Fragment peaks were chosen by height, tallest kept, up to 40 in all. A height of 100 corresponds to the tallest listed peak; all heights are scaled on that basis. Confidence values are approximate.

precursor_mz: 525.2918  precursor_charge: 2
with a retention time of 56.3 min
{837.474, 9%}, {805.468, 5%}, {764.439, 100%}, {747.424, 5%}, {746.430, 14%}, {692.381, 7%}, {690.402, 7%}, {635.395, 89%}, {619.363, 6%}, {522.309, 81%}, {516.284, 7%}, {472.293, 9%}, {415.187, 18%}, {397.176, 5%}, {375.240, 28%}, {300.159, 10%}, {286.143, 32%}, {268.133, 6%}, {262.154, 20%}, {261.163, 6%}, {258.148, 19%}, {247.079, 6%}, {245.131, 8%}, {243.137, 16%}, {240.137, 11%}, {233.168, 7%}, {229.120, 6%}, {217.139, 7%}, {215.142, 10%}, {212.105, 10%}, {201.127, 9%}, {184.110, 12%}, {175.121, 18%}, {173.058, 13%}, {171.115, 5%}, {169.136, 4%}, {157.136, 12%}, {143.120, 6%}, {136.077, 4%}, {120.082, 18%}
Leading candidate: N(deam)GLELFISR [98%]
PTMs: deamidation on N1; Share of listed intensity explained: 82%; Order not fixed by the main ion series: N1-G2
Labelled peaks: 764.439 [y6]; 635.395 [y5]; 522.309 [y4]; 286.143 [b3]; 375.240 [y3]; 262.154 [y2]; 258.148 [a3]; 120.082 [immonium F]; 175.121 [y1]; 415.187 [b4]; 243.137 [LE internal]; 746.430 [y6-H2O]; 173.058 [b2]; 215.142 [LE-CO internal]; 300.159 [GLE internal]; 201.127 [IS internal]; 245.131 [y2-NH3]; 233.168 [LF-CO internal]; 516.284 [parent-H2O++]; 143.120 [GL-CO internal]; 261.163 [LF internal]; 268.133 [b3-H2O]; 171.115 [GL internal]; 397.176 [b4-H2O]

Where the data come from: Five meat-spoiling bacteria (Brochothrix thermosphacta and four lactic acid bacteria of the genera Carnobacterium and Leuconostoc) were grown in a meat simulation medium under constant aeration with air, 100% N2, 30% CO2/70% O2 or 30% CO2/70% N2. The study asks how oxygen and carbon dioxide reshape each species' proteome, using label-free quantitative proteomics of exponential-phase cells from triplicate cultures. Sample conditions: material: bacterial cells; medium: meat simulation medium; time: exponential growth phase. The proteins were cleaved with trypsin. Spectra were recorded on Q Exactive HF-X using HCD fragmentation.